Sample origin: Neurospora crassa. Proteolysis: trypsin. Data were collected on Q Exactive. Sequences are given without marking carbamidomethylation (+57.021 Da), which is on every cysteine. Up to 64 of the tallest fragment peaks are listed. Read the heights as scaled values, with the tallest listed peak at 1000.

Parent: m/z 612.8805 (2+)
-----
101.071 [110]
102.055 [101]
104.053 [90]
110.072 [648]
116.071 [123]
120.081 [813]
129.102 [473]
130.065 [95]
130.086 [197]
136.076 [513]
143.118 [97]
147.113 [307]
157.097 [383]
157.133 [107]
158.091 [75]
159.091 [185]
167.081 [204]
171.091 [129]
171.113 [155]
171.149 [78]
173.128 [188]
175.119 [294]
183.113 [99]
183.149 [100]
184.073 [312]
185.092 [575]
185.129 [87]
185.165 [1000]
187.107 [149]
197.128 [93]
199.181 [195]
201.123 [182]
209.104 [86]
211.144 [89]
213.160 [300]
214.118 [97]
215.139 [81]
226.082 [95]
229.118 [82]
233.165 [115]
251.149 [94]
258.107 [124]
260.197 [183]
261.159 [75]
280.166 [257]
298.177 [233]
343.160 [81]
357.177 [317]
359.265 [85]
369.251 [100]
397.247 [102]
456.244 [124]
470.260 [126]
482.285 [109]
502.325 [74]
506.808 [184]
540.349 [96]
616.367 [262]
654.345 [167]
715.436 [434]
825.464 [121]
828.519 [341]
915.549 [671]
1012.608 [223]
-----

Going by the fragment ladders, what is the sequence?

Precursor record: m/z 612.8805 | charge 2+ | neutral mass 1223.746 Da.

y ions read from the C-terminal end; the starting point is water plus a proton (19.018):
y1 147.113: +128.095 = K
y2 260.197: +113.084 = L/I
y3 359.265: +99.068 = V
y4 502.325: +143.060 = E(+14.02)
y5 616.367: +114.042 = N
y6 715.436: +99.069 = V
y7 828.519: +113.083 = L/I
y8 915.549: +87.030 = S
y9 1012.608: +97.059 = P
From: last y ion; to: whole peptide (MH+); difference: 212.15 = a mass that would fit L/I + V

b series, N-terminal residue first, counted from a proton (1.007):
b2 213.160: +212.153 = a mass that would fit L/I + V
b4 397.247: +184.087 = a mass that would fit P + S

Combined: {212.153}PSLVNE(me)VLK. These steps give only the mass of each gap. L stands for leucine or isoleucine, which have the same mass.

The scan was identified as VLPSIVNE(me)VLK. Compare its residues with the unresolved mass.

212.153 = VL (calculated 212.152)
The peptide's calculated mass is 1223.749 Da.

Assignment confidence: fairly confident
Fragment assignments: 129.102 [y1-H2O], 130.086 [y1-NH3], 147.113 [y1], 185.165 [a2], 213.160 [b2], 260.197 [y2], 280.166 [int. LPS-H2O], 298.177 [int. LPS], 357.177 [int. VNE(me)], 359.265 [y3], 369.251 [a4], 397.247 [b4], 456.244 [int. VNE(me)V], 470.260 [int. IVNE(me)], 502.325 [y4], 506.808 [y9^2+], 616.367 [y5], 654.345 [int. PSIVNE(me)], 715.436 [y6], 828.519 [y7], 915.549 [y8], 1012.608 [y9]